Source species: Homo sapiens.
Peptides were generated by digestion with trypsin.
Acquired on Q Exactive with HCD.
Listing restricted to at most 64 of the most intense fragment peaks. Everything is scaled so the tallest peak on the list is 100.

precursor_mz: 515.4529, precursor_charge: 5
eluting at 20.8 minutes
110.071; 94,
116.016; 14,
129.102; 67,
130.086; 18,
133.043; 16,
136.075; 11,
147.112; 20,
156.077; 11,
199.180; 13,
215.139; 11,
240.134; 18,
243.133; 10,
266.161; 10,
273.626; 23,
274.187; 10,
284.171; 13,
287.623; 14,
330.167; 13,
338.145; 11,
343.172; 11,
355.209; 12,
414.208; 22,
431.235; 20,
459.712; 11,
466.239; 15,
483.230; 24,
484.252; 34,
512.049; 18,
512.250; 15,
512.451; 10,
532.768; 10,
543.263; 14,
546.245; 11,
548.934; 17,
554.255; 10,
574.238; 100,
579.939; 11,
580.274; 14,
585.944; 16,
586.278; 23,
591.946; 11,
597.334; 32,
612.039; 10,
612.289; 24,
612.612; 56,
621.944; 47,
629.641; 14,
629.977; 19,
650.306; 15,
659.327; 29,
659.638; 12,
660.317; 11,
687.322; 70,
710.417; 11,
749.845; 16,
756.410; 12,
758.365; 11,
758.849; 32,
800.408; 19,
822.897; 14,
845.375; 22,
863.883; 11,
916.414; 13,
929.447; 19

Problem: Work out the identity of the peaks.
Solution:
b_5 574.238
Imm-H 110.071
b_6 687.322
y_1-H2O 129.102
b_16+++ 621.944
y_4 484.252
y_13++ 758.849
y_5 597.334
a_6 659.327
b_4 414.208
y_1 147.112
y_16+++ M+1 629.977
b_7 800.408
b_8 929.447
y_1-NH3 130.086
p-NH3^5 512.049
y_14+++ 548.934
y_13-H2O++ 749.845
Imm-C(cam) 133.043
y_4-H2O 466.239
p-NH3^5 M+1 512.250
y_16+++ 629.641
y_14++ 822.897
b_5++ 287.623
y_2 284.171
b_17+++ 659.638
y_3 355.209
int(IE-CO) 215.139
y_6 710.417
y_15+++ 591.946
a_5 546.245
int(EAH) 338.145
b_15++ 863.883
b_3 343.172
y_2-H2O 266.161
p-NH3^5 M+2 512.451
y_9++ 532.768
int(IE) 243.133

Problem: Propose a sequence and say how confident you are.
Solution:
- ARDAC[Carbamidomethyl]IIEKGEEHC[Carbamidomethyl]GHLIEAHK: 99%

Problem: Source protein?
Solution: Cytochrome c oxidase copper chaperone (COX17, Q14061), residues 32 to 53.